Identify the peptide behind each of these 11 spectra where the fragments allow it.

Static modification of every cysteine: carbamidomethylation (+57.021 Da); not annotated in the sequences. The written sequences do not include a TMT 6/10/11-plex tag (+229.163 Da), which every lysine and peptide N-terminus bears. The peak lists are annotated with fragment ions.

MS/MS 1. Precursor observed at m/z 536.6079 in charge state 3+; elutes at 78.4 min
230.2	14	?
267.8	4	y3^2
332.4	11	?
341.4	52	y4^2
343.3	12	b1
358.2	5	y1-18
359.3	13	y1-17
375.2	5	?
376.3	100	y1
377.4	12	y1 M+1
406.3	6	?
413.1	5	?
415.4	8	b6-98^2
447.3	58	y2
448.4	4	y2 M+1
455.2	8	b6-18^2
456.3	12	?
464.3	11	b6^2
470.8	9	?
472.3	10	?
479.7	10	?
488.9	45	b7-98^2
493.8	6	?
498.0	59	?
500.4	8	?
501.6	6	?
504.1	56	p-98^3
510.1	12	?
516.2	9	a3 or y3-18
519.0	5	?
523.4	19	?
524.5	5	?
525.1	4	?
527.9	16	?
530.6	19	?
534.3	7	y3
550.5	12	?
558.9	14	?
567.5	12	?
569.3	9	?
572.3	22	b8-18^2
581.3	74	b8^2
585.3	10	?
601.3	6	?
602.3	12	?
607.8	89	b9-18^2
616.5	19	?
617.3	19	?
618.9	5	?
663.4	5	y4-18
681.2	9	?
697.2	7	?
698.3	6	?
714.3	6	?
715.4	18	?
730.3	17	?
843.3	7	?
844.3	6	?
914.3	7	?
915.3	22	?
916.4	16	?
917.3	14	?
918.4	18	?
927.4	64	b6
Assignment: ISNS[Phospho]SEFSAK (low, 55%) / IS[Phospho]NSSEFSAK (very low, 35%) / ISNSS[Phospho]EFSAK (very low, 5%)
Localization is not certain.
Protein's organism: Mus musculus
Measured neutral mass: 1606.802 Da

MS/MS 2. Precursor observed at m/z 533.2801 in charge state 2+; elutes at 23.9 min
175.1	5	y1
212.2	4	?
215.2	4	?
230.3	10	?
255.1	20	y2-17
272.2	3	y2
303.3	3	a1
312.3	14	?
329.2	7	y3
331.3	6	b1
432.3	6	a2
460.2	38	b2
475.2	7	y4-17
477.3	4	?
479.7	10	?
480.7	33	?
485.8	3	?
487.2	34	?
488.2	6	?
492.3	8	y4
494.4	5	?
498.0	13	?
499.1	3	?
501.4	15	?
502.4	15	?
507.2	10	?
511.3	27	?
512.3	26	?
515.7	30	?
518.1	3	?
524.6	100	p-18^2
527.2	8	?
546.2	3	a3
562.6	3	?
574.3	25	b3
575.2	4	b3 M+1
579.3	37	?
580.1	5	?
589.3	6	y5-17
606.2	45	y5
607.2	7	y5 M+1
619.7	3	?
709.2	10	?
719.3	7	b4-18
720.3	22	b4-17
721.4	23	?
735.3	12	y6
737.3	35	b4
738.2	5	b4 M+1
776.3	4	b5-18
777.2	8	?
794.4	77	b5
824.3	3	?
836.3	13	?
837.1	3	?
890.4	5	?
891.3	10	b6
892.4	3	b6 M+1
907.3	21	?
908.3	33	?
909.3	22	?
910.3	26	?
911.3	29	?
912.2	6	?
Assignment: TENYGPR (very high, 99%)
Molecular formula: C43[13C]4H73N12[15N]O15
Protein's organism: Mus musculus
Measured neutral mass: 1064.546 Da

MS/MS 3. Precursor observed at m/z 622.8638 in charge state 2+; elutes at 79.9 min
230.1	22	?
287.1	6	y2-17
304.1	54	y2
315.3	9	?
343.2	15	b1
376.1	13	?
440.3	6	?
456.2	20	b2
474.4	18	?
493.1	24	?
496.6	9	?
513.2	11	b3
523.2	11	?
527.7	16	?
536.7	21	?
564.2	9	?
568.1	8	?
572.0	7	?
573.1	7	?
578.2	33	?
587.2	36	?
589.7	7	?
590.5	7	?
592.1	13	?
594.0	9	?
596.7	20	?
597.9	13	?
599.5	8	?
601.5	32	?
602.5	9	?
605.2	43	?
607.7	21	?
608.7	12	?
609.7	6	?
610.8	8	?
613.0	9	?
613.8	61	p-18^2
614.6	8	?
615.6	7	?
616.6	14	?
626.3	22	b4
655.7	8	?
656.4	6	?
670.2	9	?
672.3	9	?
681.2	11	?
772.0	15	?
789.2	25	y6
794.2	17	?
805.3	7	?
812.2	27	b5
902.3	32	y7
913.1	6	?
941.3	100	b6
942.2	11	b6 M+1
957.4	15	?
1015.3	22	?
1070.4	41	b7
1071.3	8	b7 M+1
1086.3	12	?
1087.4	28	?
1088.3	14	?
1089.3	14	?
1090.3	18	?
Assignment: LLGLWEER (very high, 99%)
Molecular formula: C55[13C]4H94N13[15N]O15
Protein's organism: Mus musculus
Measured neutral mass: 1243.713 Da

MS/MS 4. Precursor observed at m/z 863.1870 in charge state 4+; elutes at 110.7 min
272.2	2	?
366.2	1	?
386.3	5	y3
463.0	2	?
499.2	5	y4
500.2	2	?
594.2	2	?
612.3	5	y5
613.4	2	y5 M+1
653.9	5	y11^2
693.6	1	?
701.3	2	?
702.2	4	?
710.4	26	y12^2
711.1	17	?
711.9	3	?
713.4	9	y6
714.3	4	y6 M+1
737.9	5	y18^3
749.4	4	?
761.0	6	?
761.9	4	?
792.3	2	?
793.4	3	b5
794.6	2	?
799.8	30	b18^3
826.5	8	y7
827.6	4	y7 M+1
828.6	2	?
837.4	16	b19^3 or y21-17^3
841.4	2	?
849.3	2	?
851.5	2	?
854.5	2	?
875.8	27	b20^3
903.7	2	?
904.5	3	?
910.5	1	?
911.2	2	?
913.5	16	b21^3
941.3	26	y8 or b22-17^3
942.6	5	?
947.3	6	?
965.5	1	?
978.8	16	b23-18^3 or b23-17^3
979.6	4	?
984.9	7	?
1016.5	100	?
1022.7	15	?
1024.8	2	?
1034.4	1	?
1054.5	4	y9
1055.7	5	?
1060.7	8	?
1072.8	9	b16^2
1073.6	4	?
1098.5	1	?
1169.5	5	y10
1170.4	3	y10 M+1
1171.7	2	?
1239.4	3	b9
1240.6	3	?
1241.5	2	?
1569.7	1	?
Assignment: LSYAEMAEDYPRYPDIHDLDLTLLNPR (very high, 99%)
Molecular formula: C152[13C]4H238N37[15N]O48S
Measured neutral mass: 3448.719 Da

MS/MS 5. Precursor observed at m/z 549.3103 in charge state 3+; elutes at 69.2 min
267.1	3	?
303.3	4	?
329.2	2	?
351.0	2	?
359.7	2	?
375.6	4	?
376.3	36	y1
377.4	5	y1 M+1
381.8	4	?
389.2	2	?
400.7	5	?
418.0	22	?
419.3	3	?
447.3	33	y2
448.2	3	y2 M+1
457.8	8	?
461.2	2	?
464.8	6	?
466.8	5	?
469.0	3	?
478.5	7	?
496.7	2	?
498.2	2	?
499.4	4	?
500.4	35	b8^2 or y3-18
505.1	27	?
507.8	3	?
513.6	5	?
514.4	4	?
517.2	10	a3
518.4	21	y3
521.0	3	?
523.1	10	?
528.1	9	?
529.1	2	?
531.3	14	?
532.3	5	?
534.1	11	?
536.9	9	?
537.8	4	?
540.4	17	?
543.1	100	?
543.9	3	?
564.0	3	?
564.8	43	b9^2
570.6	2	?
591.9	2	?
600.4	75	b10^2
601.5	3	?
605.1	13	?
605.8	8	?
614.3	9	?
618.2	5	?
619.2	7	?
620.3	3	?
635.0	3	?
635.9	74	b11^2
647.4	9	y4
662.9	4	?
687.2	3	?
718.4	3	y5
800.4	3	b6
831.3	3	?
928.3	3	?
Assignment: EADLAAQAEAAK (very high, 99%)
Molecular formula: C65[13C]8H122N16[15N]2O24
Protein's organism: Mus musculus
Measured neutral mass: 1644.909 Da

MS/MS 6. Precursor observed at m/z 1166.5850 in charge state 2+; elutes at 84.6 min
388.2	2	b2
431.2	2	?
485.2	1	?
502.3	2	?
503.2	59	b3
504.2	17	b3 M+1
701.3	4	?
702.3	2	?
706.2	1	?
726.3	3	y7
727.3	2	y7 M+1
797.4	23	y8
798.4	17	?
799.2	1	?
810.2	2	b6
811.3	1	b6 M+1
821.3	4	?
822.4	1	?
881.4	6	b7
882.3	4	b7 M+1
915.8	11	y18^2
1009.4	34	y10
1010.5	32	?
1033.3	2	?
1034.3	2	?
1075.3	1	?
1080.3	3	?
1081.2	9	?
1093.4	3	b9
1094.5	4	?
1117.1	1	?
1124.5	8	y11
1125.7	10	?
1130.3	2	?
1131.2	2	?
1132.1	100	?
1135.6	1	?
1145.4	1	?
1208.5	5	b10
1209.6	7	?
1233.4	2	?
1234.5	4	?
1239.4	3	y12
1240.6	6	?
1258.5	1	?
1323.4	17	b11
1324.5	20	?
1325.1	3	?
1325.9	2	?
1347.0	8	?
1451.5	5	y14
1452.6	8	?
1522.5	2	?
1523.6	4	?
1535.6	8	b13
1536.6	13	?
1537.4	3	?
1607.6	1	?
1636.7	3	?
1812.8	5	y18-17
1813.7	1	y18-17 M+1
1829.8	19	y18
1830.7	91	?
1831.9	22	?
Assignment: ASDPPLAPDDDPDAPAAQLAR (high, 90%)
Molecular formula: C97[13C]4H159N26[15N]O36
Protein's organism: Mus musculus
Measured neutral mass: 2331.155 Da

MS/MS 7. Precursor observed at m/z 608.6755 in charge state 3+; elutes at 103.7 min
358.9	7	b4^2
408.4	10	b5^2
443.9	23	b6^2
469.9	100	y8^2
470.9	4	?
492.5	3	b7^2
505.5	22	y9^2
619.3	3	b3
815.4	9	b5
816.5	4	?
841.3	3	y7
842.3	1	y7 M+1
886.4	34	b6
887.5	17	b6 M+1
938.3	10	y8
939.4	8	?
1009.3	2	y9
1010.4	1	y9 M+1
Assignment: LLYPVAPPEPVEDR (high, 90%)
Molecular formula: C82[13C]4H135N18[15N]O24
Protein's organism: Mus musculus
Measured neutral mass: 1823.005 Da

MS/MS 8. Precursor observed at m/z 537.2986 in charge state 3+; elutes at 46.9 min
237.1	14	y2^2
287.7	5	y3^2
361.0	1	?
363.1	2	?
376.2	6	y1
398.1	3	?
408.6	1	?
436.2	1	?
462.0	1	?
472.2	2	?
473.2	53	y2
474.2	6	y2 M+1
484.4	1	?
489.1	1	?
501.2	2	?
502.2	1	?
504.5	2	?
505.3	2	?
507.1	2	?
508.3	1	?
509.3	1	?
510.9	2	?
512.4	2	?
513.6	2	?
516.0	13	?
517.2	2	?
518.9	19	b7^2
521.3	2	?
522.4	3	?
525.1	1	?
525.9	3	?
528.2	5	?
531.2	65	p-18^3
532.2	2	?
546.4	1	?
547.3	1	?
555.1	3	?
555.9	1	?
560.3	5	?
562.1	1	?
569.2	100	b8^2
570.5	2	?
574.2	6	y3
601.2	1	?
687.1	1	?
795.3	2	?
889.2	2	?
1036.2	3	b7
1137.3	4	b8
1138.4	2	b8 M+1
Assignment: QETVSDFTPK (high, 95%)
Molecular formula: C66[13C]8H118N14[15N]2O23
Protein's organism: Mus musculus
Measured neutral mass: 1608.874 Da

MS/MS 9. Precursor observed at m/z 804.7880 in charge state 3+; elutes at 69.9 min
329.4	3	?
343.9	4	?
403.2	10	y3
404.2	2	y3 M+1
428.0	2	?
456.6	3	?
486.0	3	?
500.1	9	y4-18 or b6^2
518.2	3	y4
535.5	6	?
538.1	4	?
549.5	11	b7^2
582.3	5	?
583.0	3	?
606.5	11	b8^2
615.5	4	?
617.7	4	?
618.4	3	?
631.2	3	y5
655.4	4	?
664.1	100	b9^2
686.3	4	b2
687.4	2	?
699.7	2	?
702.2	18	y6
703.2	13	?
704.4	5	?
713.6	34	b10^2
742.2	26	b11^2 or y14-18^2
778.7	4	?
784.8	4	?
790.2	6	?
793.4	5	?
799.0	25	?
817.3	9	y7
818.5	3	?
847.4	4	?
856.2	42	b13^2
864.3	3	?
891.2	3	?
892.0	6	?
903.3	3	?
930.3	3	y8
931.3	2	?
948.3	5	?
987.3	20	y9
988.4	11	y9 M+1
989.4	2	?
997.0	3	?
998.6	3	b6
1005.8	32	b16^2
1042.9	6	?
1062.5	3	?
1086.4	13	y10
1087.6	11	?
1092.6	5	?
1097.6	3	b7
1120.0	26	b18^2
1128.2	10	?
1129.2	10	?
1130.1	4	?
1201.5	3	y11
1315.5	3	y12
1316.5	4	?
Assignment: VKPAGSVNDVGLDALDLDR (very high, 99%)
Molecular formula: C99[13C]8H180N26[15N]2O34
Protein's organism: Mus musculus
Measured neutral mass: 2411.342 Da

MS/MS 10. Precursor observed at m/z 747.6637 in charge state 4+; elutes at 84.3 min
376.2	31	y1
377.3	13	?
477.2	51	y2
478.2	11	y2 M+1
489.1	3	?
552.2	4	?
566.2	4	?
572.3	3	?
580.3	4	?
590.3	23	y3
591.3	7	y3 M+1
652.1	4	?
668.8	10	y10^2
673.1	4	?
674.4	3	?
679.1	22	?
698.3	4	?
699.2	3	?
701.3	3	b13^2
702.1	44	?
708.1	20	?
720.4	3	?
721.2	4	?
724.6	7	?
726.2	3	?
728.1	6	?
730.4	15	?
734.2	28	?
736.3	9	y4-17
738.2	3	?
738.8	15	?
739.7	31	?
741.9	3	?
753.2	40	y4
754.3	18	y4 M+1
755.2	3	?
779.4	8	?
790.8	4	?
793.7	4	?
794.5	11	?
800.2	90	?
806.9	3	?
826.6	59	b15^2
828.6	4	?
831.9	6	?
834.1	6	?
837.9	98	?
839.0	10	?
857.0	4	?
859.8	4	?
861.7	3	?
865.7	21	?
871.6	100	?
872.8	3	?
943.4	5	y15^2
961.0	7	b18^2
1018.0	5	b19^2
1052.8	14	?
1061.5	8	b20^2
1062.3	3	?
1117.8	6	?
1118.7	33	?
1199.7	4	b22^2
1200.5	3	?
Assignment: GLGFSIAGGIGNQHIPGDNSIYITK (high, 90%)
Molecular formula: C129[13C]8H217N33[15N]2O39
Protein's organism: Mus musculus
Measured neutral mass: 2986.626 Da

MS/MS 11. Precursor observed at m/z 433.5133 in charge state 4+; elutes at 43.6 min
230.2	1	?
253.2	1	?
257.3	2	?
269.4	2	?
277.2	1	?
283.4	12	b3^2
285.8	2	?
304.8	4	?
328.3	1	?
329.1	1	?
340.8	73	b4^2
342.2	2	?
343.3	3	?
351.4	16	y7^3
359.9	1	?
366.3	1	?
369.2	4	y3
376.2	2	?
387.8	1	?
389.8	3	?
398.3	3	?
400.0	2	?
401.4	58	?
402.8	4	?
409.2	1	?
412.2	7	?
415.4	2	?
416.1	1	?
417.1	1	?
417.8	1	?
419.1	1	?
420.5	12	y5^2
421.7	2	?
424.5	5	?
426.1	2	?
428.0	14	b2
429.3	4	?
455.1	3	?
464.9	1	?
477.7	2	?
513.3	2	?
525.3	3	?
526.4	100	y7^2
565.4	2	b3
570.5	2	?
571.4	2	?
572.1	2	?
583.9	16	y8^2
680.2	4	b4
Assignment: VVHDPDKLPPR (very high, 99%)
Molecular formula: C73[13C]8H133N19[15N]2O20
Protein's organism: Mus musculus
Measured neutral mass: 1730.024 Da

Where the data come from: The material is from Mus musculus. The peptides come from proteins digested with trypsin. Fragmentation technique: CID. Expect fragment mass errors of up to 0.5 m/z.